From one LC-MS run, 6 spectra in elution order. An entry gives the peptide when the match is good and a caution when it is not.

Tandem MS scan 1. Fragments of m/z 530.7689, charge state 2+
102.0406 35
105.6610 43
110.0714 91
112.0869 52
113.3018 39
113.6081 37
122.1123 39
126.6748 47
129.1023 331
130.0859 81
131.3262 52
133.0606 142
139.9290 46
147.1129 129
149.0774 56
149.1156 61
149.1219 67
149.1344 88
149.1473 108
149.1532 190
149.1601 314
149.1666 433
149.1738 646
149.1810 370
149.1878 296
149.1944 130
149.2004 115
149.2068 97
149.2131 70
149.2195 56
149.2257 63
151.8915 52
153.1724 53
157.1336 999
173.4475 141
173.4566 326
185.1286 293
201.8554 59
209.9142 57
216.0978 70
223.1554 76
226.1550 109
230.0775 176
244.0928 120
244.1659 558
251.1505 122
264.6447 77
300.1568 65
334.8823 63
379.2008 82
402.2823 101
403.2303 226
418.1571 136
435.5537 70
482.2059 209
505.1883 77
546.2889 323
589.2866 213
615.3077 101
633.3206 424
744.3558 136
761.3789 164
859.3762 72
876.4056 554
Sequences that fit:
- ALDQSGGSTPK (firm, 99%)
Peak annotations:
129.1023	y(1)-H2O
130.0859	y(1)-NH3
147.1129	y(1)
157.1336	a(2)
185.1286	b(2)
226.1550	y(2)-H2O
244.1659	y(2)
264.6447	y(6)-H2O++
300.1568	b(3)
546.2889	y(6)
615.3077	y(7)-H2O
633.3206	y(7)
744.3558	y(8)-NH3
761.3789	y(8)
859.3762	y(9)-NH3
876.4056	y(9)

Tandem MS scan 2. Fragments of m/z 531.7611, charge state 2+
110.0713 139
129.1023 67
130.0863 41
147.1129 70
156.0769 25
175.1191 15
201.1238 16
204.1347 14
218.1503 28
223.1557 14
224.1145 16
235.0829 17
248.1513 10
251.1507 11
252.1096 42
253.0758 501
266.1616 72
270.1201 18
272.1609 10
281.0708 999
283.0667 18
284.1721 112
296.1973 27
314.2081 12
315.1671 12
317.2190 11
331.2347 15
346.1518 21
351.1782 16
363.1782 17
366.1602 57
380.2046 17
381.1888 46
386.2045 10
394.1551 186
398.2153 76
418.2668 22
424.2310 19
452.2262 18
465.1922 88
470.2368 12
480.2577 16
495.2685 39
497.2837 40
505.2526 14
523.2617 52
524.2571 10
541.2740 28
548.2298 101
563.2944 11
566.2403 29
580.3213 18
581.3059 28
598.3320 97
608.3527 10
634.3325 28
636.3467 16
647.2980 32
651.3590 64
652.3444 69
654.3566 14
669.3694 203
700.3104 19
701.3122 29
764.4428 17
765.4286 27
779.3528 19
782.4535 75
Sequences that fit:
- C[+39.9949]HIATVNHK (fair, 70%)
Peak annotations:
110.0713	imm. H
129.1023	y(1)-H2O
130.0863	y(1)-NH3
147.1129	y(1)
201.1238	int(TV)
223.1557	int(HI-CO)
224.1145	int(NH-CO)
251.1507	int(HI)
252.1096	int(NH)
253.0758	a(2)
266.1616	y(2)-H2O
272.1609	int(ATV)
281.0708	b(2)
284.1721	y(2)
315.1671	int(TVN)
351.1782	int(VNH)
366.1602	a(3)
380.2046	y(3)-H2O
381.1888	y(3)-NH3
386.2045	int(ATVN)
394.1551	b(3)
398.2153	y(3)
452.2262	int(TVNH)
465.1922	b(4)
480.2577	y(4)-NH3
497.2837	y(4)
548.2298	b(5)-H2O
566.2403	b(5)
580.3213	y(5)-H2O
581.3059	y(5)-NH3
598.3320	y(5)
647.2980	b(6)-H2O
651.3590	y(6)-H2O
652.3444	y(6)-NH3
669.3694	y(6)
764.4428	y(7)-H2O
765.4286	y(7)-NH3
779.3528	b(7)
782.4535	y(7)

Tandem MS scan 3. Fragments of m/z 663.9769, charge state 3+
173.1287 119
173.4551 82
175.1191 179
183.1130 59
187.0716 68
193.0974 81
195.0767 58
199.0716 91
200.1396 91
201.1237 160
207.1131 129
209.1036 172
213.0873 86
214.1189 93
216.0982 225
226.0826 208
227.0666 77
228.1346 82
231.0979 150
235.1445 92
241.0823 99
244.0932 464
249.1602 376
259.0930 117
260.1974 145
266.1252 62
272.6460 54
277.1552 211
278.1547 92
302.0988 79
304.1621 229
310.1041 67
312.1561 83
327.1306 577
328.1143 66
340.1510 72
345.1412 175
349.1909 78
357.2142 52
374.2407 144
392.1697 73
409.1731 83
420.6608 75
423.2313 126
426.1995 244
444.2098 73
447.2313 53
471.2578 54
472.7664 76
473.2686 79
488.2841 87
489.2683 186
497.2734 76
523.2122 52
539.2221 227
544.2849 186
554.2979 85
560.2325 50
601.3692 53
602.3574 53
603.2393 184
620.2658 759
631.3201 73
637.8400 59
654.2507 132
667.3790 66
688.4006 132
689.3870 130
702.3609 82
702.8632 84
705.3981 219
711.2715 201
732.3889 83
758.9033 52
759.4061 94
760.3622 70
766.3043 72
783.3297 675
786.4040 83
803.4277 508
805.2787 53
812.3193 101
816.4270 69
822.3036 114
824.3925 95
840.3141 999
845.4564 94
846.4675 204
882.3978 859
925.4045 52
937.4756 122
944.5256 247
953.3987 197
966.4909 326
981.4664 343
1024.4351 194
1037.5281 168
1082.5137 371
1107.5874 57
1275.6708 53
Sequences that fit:
- KYGIGMAAGYSEESPAGSGR selected as M+2 (tentative, 50%)
Peak annotations:
175.1191	y(1)
272.6460	y(6)++
349.1909	b(3)
447.2313	y(5)
544.2849	y(6)
631.3201	y(7)
760.3622	y(8)

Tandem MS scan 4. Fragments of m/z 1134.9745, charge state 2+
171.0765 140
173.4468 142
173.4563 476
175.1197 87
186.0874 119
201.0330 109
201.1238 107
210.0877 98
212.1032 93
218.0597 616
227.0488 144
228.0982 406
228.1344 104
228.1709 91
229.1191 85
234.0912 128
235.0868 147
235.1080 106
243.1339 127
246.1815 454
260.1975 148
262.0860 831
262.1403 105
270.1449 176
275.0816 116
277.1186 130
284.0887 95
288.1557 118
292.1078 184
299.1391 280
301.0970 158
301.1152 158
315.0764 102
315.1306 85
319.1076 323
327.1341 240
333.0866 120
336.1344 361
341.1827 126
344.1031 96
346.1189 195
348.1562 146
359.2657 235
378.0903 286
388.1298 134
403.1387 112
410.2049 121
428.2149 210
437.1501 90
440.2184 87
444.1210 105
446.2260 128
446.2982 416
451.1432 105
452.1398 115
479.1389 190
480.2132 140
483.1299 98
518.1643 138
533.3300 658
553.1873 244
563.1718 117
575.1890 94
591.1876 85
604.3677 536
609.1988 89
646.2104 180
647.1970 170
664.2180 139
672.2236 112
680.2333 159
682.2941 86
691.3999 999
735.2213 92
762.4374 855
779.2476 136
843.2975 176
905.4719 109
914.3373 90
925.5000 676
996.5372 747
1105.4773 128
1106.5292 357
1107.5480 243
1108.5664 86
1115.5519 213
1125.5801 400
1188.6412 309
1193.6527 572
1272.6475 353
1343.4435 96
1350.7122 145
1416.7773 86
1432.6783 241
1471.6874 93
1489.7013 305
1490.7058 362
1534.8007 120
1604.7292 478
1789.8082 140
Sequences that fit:
- TC[+57.0215]GC[+57.0215]GQN[+0.9840]GC[+57.0215]FEAYASASSLVK selected as M+1 (good, 90%)
Peak annotations:
186.0874	int(GQ)
201.1238	int(SL)
218.0597	int(C[+57.0215]G)
228.1709	y(2)-H2O
234.0912	a(2)
235.1080	int(AY)
246.1815	y(2)
262.0860	b(2)
270.1449	int(SSL-H2O)
275.0816	int(GC[+57.0215]G)
277.1186	int(FE)
288.1557	int(SSL)
301.0970	b(3)-H2O
301.1152	int(GQN[+0.9840])
319.1076	b(3)
333.0866	int(N[+0.9840]GC[+57.0215])
346.1189	int(C[+57.0215]GQ)
348.1562	int(FEA)
359.2657	y(3)
378.0903	int(C[+57.0215]GC[+57.0215])
403.1387	int(GC[+57.0215]GQ)
437.1501	int(C[+57.0215]FE)
446.2982	y(4)
451.1432	a(4)
479.1389	b(4)
533.3300	y(5)
604.3677	y(6)
646.2104	b(6)-H2O
647.1970	b(6)-NH3
664.2180	b(6)
691.3999	y(7)
762.4374	y(8)
779.2476	b(7)
925.5000	y(9)
996.5372	y(10)
1125.5801	y(11)
1272.6475	y(12)
1343.4435	b(12)
1432.6783	y(13)
1471.6874	y(14)-H2O
1489.7013	y(14)
1490.7058	y(14) isotope
1604.7292	y(15)
1789.8082	y(17)

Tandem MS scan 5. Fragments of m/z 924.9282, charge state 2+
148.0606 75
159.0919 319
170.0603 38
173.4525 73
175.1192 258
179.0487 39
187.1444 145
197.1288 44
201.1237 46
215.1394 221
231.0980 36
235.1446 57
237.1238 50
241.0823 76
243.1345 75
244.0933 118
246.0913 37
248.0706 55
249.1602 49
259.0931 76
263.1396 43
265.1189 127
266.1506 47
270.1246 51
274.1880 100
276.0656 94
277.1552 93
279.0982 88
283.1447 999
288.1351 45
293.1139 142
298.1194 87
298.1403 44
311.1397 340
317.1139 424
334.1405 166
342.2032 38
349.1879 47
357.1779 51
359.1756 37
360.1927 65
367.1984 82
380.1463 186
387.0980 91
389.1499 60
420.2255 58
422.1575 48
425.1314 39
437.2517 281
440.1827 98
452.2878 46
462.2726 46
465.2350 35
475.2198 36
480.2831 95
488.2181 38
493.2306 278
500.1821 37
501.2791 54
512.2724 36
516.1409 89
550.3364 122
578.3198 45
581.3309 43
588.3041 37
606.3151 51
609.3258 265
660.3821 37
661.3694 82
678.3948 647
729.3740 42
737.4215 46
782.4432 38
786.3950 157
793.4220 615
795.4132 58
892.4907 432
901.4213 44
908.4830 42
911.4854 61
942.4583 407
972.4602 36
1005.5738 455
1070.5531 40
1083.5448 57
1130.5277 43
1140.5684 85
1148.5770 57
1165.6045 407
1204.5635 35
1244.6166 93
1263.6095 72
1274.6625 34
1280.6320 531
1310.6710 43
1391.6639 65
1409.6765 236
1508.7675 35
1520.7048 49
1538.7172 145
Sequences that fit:
- FYEEN[+0.9840]C[+57.0215]LVDQIYVR (firm, 99%)
Peak annotations:
175.1192	y(1)
231.0980	int(EE-CO)
235.1446	int(YV-CO)
241.0823	int(EE-H2O)
244.0933	int(DQ)
248.0706	int(N[+0.9840]C[+57.0215]-CO)
249.1602	int(IY-CO)
259.0931	int(EE)
263.1396	int(YV)
265.1189	int(YE-CO)
274.1880	y(2)
276.0656	int(N[+0.9840]C[+57.0215])
277.1552	int(IY)
283.1447	a(2)
293.1139	int(YE)
311.1397	b(2)
357.1779	int(DQI)
389.1499	int(N[+0.9840]C[+57.0215]L)
420.2255	y(3)-NH3
422.1575	int(YEE)
437.2517	y(3)
440.1827	b(3)
488.2181	int(N[+0.9840]C[+57.0215]LV)
550.3364	y(4)
661.3694	y(5)-NH3
678.3948	y(5)
793.4220	y(6)
892.4907	y(7)
1005.5738	y(8)
1148.5770	y(9)-NH3
1165.6045	y(9)
1263.6095	y(10)-NH3
1280.6320	y(10)
1391.6639	y(11)-H2O
1409.6765	y(11)
1520.7048	y(12)-H2O
1538.7172	y(12)

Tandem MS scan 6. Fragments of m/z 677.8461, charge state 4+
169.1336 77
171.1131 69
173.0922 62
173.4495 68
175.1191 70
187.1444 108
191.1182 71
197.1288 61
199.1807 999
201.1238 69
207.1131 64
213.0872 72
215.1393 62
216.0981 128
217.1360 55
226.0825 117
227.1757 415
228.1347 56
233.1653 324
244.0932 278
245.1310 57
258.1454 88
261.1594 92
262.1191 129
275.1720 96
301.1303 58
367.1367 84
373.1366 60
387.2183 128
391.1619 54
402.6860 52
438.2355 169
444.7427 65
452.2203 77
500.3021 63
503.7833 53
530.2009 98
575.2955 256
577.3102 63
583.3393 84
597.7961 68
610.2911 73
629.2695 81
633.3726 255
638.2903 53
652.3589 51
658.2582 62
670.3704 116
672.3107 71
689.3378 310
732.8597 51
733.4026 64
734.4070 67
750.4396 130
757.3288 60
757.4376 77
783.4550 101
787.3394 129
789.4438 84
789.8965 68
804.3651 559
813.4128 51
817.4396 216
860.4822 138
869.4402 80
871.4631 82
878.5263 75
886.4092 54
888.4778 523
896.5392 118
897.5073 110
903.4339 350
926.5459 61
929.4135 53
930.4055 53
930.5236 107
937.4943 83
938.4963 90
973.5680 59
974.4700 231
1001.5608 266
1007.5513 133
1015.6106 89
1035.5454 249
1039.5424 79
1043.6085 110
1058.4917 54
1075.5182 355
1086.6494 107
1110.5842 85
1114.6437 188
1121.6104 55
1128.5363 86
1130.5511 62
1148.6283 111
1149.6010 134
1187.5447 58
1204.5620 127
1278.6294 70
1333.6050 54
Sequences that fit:
- ILMVRPVSFAFNEETAVN[+0.9840]NHYQK (good, 95%)
- ILMVRPVSFAFNEETAVNN[+0.9840]HYQK (speculative, 5%)
These differ only in where the modification sits.
Peak annotations (best match):
169.1336	int(PV-CO)
171.1131	int(AV)
173.0922	int(TA)
197.1288	int(PV)
199.1807	a(2)
216.0981	int(NE-CO)
217.1360	int(LM-CO)
226.0825	int(NE-H2O)
227.1757	b(2)
244.0932	int(NE)
245.1310	int(LM)
258.1454	y(2)-NH3
262.1191	int(FN)
275.1720	y(2)
301.1303	int(HY)
367.1367	int(N[+0.9840]NH)
373.1366	int(NEE)
387.2183	int(MVR)
391.1619	int(FNE)
402.6860	y(6)++
438.2355	y(3)
452.2203	y(7)++
500.3021	int(LMVR)
530.2009	int(N[+0.9840]NHY)
575.2955	y(4)
672.3107	y(5)-NH3
689.3378	y(5)
787.3394	y(6)-NH3
804.3651	y(6)
878.5263	b(8)-H2O
886.4092	y(7)-NH3
896.5392	b(8)
903.4339	y(7)
974.4700	y(8)
1015.6106	a(9)
1043.6085	b(9)
1058.4917	y(9)-NH3
1075.5182	y(9)
1086.6494	a(10)
1114.6437	b(10)
1187.5447	y(10)-NH3
1204.5620	y(10)
1333.6050	y(11)

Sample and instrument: The biological source of the sample is Fusobacterium nucleatum subsp. nucleatum ATCC 23726. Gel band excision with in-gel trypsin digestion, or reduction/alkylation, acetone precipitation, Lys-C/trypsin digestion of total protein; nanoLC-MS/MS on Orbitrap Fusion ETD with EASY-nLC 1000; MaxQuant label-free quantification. Conditions of this sample: strain: ATCC 23726; material: cells; genome: NZ_CP028109.1. Digest: trypsin. MS/MS on Orbitrap Fusion, fragmentation by HCD.